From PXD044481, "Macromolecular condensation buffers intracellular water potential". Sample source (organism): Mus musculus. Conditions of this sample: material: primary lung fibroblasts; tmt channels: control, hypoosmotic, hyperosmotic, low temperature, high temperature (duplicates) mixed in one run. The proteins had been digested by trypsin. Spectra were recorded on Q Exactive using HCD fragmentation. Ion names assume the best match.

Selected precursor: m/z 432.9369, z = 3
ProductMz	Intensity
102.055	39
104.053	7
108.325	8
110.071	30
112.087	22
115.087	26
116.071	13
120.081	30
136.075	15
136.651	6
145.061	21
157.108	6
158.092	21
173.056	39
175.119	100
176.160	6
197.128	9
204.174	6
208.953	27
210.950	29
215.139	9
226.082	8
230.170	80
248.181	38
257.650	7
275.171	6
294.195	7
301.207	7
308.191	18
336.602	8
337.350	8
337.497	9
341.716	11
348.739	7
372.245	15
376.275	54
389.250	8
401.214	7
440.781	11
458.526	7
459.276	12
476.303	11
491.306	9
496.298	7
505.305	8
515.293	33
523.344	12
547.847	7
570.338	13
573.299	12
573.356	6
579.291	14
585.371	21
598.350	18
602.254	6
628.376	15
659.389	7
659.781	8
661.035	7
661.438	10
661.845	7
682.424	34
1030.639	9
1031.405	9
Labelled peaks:
m/z 175.119: y1
m/z 389.250: y3
m/z 585.371: y5
m/z 682.424: y6
m/z 341.716: y6^2
m/z 301.207: b1
m/z 372.245: b2
m/z 459.276: b3
m/z 308.191: b4^2
m/z 505.305: b8^2
m/z 157.108: y1-H2O
m/z 158.092: y1-NH3
m/z 598.350: b4-NH3
m/z 496.298: b8-H2O^2
m/z 112.087: immonium R-NH3
m/z 230.170: intact tag
Peptide call: (tmt)-AASRPPVTLR, probability 99%
PTMs: a TMT 6/10/11-plex tag on the N-terminus
Elemental formula: C54[13C]4H102N17[15N]O15
Calculated monoisotopic mass: 1295.7877 Da
Measured neutral mass: 1295.789 Da
Specificity: one end was not made by the enzyme